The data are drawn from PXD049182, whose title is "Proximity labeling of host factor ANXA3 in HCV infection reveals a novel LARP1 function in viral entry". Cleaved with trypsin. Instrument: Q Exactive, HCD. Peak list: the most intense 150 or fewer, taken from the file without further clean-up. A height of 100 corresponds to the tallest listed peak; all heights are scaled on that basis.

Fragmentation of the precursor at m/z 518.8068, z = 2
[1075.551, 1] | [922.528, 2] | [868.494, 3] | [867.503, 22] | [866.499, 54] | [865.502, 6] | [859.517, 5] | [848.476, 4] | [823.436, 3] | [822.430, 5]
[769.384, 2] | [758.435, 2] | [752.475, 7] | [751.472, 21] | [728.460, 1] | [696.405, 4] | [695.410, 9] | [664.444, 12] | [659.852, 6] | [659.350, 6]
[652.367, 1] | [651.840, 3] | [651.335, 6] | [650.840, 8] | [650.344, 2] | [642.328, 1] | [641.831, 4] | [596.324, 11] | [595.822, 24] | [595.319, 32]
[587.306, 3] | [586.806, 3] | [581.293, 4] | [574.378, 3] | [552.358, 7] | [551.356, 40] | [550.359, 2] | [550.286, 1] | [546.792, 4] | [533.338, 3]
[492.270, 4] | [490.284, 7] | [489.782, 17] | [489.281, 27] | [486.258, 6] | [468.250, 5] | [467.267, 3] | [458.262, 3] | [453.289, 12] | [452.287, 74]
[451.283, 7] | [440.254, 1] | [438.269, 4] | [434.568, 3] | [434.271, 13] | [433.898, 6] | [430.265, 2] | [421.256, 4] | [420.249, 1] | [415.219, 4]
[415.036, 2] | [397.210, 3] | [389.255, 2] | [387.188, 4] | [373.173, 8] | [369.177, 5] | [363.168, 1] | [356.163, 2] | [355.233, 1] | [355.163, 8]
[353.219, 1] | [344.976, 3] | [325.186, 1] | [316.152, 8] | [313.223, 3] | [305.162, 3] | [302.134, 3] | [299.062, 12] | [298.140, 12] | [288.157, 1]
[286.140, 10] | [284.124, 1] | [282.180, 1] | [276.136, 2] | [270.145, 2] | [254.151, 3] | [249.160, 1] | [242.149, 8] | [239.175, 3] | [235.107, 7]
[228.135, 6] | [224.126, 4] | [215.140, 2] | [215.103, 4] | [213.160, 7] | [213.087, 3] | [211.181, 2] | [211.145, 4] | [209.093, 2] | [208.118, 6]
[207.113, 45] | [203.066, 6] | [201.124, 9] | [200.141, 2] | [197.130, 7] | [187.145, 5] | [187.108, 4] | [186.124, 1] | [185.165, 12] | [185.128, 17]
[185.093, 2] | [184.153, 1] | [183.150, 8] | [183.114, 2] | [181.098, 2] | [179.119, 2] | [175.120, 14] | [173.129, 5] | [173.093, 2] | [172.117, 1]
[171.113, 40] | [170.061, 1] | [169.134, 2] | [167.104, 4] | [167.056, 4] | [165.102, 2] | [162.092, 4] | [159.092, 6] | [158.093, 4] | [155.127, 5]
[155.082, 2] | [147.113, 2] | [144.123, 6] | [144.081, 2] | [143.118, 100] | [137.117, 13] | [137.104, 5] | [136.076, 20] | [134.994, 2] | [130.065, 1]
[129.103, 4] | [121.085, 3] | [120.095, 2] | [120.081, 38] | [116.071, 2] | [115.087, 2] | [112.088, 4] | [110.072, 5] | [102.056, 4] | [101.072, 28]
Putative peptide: AVDSLVPIGR(+10)
P(correct): 0.99
PTMs: a heavy SILAC label on R10 | Molecular formula: C39[13C]6H79N9[15N]4O14 | Intensity explained: 48% | Source protein: ATP synthase F(1) complex subunit alpha, mitochondrial (ATP5F1A, P25705) | Precursor neutral mass: 1035.599 Da | Residues whose order the peaks leave open: A1-V2
Peak annotations: 185.128 [y1+] | 242.149 [y2+] | 355.233 [y3+] | 452.287 [y4+] | 551.356 [y5+] | 664.444 [y6+] | 751.472 [y7+] | 866.499 [y8+] | 171.113 [b2+] | 286.140 [b3+] | 373.173 [b4+] | 486.258 [b5+] | 355.163 [b4-H2O+] | 468.250 [b5-H2O+] | 143.118 [a2+] | 458.262 [a5+] | 169.134 [internal-VP-CO] | 173.129 [internal-SL-CO] | 183.114 [internal-SL-H2O] | 183.150 [internal-PI-CO] | 185.165 [internal-LV-CO] | 187.108 [internal-VD-CO] | 197.130 [internal-VP] | 201.124 [internal-SL] | 203.066 [internal-DS] | 211.145 [internal-PI] | 213.160 [internal-LV] | 215.103 [internal-VD] | 284.124 [internal-VDS-H2O] | 298.140 [internal-DSL-H2O] | 302.134 [internal-VDS] | 316.152 [internal-DSL] | 415.219 [internal-VDSL] | 144.123 [a2+ M+1] | 172.117 [b2+ M+1] | 184.153 [internal-PI-CO M+1] | 356.163 [b4-H2O+ M+1] | 453.289 [y4+ M+1] | 552.358 [y5+ M+1] | 752.475 [y7+ M+1] | 867.503 [y8+ M+1]